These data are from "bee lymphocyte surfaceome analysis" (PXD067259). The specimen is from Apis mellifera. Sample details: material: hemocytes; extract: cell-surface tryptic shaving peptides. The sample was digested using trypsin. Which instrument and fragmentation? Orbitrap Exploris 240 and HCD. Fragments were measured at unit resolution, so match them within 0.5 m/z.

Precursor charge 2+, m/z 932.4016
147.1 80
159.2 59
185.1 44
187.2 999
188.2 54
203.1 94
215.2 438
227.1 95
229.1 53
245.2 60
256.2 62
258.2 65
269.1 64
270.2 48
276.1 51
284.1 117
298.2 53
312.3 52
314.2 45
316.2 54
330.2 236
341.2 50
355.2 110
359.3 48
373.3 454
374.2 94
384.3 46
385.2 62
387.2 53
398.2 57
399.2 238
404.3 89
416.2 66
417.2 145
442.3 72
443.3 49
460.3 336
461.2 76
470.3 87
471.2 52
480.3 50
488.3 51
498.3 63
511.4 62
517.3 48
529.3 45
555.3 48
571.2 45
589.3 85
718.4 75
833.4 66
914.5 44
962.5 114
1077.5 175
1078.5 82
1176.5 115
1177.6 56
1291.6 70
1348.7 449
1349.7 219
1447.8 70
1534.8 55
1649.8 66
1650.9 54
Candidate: TLDSVGDVDEDEESPEK
Confidence: 99%
Modifications: none; Chemical formula: C75H118N18O37; Mass error: -1.0 ppm; Intensity explained: 75%; Bonds covered: 15 of 16; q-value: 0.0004; From protein: Uncharacterized protein DDB_G0283697 isoform X1 (LOC725524, A0A7M7L7Z4); Position in protein: 597-613; Species: Apis mellifera; Termini: one end was not made by the enzyme; Order not fixed by the main ion series: T1-L2
Peaks accounted for: y1 = 147.1, a2 = 187.2, b2 = 215.2, y2-H2O = 258.2, y2 = 276.1, b3-H2O = 312.3, b3 = 330.2, y3-H2O = 355.2, y3 = 373.3, y3 isotope = 374.2, b4-H2O = 399.2, b4 = 417.2, y4-H2O = 442.3, y4 = 460.3, y4 isotope = 461.2, a5 = 488.3, b5-H2O = 498.3, b6-H2O = 555.3, y5-H2O = 571.2, y5 = 589.3, y6 = 718.4, y7 = 833.4, y8 = 962.5, y9 = 1077.5, y9 isotope = 1078.5, y10 = 1176.5, y10 isotope = 1177.6, y11 = 1291.6, y12 = 1348.7, y12 isotope = 1349.7, y13 = 1447.8, y14 = 1534.8, y15 = 1649.8, y15 isotope = 1650.9